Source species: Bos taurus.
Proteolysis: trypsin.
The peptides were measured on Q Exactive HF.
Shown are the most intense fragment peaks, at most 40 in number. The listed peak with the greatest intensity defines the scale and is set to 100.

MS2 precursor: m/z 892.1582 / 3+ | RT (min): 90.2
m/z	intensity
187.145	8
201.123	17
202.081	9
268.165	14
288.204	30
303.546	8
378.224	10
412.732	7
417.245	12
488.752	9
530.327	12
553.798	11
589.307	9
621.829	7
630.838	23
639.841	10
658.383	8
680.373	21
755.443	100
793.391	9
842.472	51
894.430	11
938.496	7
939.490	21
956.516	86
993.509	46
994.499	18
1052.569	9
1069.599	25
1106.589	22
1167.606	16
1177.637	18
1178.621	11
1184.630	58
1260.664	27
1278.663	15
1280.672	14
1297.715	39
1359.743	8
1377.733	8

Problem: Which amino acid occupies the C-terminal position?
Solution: Arginine [R].

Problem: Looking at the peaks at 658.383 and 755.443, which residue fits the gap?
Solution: The difference is 97.060, which corresponds to proline (P), residue mass 97.053.

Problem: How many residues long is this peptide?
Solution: Residue count: 25.

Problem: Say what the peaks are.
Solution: 201.123 is internal TV, 202.081 is internal NS, 288.204 is y2, 378.224 is y7++, 412.732 is y8-H2O++, 417.245 is y3, 488.752 is b9-NH3++, 530.327 is y4, 553.798 is b10++, 589.307 is b5, 630.838 is b12-H2O++, 639.841 is b12++, 658.383 is y6, 680.373 is b13-H2O++, 755.443 is y7, 793.391 is b7, 842.472 is y8, 894.430 is b8, 938.496 is y9-H2O, 939.490 is y9-NH3, 956.516 is y9, 993.509 is b9, 1052.569 is y10-NH3, 1069.599 is y10, 1106.589 is b10, 1167.606 is y11-NH3, 1177.637 is b11, 1184.630 is y11, 1260.664 is b12-H2O, 1278.663 is b12, 1280.672 is y12-NH3, 1297.715 is y12, 1359.743 is b13-H2O, 1377.733 is b13

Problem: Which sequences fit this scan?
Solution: KLDTMGFTVLATVLDLNSPGALELR - 99%

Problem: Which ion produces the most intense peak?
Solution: Peak at m/z 755.443, assigned y7: the last 7 residues (PGALELR), charge 1+.

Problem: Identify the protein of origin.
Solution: 11-beta-hydroxysteroid dehydrogenase type 2 (HSD11B2, O77667), residues 101 to 125.